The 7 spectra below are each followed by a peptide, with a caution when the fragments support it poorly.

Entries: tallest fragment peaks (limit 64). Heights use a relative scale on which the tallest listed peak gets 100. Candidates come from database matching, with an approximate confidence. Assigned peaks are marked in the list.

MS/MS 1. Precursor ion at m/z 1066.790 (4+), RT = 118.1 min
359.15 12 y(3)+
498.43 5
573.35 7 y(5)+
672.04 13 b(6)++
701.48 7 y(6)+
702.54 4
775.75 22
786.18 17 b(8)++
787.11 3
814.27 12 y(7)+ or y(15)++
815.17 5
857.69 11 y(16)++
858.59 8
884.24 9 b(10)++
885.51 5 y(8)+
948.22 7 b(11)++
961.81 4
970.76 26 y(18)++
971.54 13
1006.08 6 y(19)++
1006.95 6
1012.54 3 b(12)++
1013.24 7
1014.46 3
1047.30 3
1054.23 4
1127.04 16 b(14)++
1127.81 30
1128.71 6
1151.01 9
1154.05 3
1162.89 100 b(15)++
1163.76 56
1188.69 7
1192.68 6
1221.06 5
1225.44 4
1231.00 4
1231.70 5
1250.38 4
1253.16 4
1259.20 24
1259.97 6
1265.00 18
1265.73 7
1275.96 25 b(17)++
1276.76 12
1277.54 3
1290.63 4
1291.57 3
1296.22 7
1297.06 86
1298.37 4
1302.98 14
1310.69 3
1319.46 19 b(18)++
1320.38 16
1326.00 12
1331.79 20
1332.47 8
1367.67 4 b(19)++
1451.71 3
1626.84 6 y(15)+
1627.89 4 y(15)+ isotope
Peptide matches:
* (tmtpro)-EK(tmtpro)EPSYPMPVQETQAPESPGENSEQALQTLSPR as its M+1 isotope (0.50)
* (tmtpro)-EK(tmtpro)EPSYPMPVQETQAPESPGENSEQ(deam)ALQTLSPR (0.15)
* (tmtpro)-EK(tmtpro)EPSYPMPVQETQAPESPGEN(deam)SEQALQTLSPR (0.15)
* (tmtpro)-EK(tmtpro)EPSYPMPVQETQAPESPGENSEQALQ(deam)TLSPR (0.05)

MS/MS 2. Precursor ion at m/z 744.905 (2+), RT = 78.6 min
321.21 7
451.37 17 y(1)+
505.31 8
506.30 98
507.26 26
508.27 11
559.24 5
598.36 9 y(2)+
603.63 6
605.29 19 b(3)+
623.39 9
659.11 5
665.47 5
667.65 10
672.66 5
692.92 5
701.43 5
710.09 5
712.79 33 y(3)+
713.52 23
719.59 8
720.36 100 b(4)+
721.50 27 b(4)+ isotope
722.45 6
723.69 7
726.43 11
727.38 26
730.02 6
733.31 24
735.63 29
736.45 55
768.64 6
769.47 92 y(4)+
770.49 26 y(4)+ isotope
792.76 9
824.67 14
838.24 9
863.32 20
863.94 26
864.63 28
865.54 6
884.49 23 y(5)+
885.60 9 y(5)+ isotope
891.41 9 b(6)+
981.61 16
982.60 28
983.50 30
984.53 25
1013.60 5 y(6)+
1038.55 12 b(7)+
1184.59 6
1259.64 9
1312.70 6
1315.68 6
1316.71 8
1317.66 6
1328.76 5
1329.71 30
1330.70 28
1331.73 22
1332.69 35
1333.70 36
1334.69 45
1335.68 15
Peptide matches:
* (tmtpro)-GNEN(deam)GNFK(tmtpro) (0.98)
Intensity explained: 30%
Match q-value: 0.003

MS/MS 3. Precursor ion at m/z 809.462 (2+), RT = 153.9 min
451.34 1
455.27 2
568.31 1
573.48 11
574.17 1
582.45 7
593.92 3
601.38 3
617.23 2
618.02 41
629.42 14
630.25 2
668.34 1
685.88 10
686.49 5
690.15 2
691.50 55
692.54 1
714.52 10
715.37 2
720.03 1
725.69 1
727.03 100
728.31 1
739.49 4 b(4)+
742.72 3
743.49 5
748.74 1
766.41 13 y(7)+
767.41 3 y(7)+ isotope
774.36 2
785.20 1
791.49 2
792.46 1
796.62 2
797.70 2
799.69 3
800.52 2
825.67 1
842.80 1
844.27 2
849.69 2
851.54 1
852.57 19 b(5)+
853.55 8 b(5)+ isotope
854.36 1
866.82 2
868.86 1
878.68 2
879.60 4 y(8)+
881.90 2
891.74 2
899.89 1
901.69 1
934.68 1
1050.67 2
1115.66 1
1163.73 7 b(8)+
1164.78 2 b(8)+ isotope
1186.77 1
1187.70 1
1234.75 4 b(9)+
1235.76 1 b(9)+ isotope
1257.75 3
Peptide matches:
* (tmtpro)-TVYALPTIAFAF (0.90)
Intensity explained: 16%
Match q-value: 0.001

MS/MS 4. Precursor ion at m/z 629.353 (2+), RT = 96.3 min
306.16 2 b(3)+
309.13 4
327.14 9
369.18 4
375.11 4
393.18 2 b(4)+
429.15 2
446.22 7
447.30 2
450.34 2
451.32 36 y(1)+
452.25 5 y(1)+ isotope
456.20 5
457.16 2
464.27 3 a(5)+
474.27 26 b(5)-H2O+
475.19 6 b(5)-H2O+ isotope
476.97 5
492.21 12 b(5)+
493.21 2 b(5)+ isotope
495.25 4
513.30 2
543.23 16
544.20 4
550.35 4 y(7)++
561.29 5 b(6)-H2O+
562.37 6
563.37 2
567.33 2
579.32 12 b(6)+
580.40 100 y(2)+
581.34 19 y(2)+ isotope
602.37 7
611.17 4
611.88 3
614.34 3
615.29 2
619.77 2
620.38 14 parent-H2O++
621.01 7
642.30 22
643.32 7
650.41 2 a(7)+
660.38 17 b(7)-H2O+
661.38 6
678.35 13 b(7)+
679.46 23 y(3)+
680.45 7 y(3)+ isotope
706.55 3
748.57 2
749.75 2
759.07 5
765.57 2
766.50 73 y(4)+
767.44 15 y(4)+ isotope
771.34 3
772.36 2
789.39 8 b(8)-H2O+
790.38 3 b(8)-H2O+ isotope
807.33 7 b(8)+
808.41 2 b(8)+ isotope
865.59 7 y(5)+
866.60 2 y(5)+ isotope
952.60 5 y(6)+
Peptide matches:
* TGFSVSVEK(tmtpro) (0.99)
Intensity explained: 73%
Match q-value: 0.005

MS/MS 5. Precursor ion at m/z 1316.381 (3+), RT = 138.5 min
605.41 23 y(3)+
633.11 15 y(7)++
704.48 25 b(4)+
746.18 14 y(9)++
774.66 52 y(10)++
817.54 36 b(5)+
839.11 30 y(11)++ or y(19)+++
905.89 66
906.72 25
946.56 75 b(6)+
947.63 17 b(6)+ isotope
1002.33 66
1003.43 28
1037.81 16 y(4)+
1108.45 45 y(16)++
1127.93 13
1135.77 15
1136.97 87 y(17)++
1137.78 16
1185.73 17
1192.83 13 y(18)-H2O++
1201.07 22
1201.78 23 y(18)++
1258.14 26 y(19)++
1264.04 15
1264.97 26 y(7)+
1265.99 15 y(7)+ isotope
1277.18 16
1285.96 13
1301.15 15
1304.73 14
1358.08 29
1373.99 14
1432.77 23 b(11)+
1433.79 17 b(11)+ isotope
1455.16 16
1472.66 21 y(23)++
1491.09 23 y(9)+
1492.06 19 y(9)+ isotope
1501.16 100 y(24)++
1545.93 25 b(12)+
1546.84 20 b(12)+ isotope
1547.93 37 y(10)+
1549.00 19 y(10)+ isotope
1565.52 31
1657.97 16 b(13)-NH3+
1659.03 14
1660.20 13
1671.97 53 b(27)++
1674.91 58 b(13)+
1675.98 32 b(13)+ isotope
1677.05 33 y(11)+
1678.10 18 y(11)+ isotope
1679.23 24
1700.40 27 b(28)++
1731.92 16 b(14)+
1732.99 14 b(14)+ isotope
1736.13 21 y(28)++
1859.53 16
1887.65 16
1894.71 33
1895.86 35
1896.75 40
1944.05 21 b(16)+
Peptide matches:
* (tmtpro)-GDINIEGPSMNIEGPDLN(deam)VEGPEGGLK(tmtpro)GPK(tmtpro) (0.70)
* (tmtpro)-GDINIEGPSMN(deam)IEGPDLNVEGPEGGLK(tmtpro)GPK(tmtpro) (0.10)

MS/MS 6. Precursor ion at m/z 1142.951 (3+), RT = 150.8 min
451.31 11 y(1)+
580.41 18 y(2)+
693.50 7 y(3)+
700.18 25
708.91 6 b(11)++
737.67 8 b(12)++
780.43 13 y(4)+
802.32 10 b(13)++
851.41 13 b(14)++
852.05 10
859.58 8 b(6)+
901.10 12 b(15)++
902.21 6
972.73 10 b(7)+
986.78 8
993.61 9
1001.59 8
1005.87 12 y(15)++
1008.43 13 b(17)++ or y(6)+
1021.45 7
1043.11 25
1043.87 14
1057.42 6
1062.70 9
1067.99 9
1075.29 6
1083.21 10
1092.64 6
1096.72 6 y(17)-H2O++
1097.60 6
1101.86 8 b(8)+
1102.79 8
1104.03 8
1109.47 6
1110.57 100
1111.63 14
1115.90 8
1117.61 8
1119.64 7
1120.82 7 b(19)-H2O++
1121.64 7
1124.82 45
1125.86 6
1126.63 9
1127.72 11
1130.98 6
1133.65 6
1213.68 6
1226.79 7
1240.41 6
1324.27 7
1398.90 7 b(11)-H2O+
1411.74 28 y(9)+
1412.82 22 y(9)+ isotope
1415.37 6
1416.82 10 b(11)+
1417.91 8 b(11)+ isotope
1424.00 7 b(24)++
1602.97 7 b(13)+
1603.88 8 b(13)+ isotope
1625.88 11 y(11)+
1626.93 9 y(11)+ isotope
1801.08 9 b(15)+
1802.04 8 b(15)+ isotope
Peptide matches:
* (tmtpro)-VISAALLEDTVGEVVDVNEC(cam)DLSIEK(tmtpro) as its M+1 isotope (0.60)
* (tmtpro)-VISAALLEDTVGEVVDVN(deam)EC(cam)DLSIEK(tmtpro) (0.25)

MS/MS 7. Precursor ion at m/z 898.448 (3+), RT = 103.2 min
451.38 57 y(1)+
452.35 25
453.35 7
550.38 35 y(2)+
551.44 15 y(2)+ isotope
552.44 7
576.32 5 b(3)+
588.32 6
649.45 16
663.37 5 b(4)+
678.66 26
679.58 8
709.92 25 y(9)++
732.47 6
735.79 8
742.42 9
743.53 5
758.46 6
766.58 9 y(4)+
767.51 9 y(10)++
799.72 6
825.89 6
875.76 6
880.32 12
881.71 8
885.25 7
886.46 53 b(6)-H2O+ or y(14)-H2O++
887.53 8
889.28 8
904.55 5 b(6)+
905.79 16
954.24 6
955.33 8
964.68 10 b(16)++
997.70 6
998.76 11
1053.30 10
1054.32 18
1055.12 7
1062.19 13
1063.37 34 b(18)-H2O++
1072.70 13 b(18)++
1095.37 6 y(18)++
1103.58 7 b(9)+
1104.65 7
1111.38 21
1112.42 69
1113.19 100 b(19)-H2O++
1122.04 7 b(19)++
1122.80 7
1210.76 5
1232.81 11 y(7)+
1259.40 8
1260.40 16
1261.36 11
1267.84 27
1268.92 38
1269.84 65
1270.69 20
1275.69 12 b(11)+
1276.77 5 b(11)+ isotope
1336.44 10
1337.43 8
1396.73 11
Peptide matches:
* (tmtpro)-AEASIQAGAGDGEWEESEVK(tmtpro) plus a sodium ion in place of a proton (+21.982 Da), site not determined (0.90)

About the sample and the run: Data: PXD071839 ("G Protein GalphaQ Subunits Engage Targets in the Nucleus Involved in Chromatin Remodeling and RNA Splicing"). Taxonomy: Homo sapiens. Sample conditions: strain: HEK293A; material: cells; extract: streptavidin pulldown of biotinylated proteins; multiplexed conditions: Galphaq(Q209L)-TurboID, Galphaq(wild type)-TurboID, TurboID-CaaX control. Digestion protease: trypsin. Instrument: Orbitrap Fusion (fragmentation by CID). Expect fragment mass errors of up to 0.5 m/z.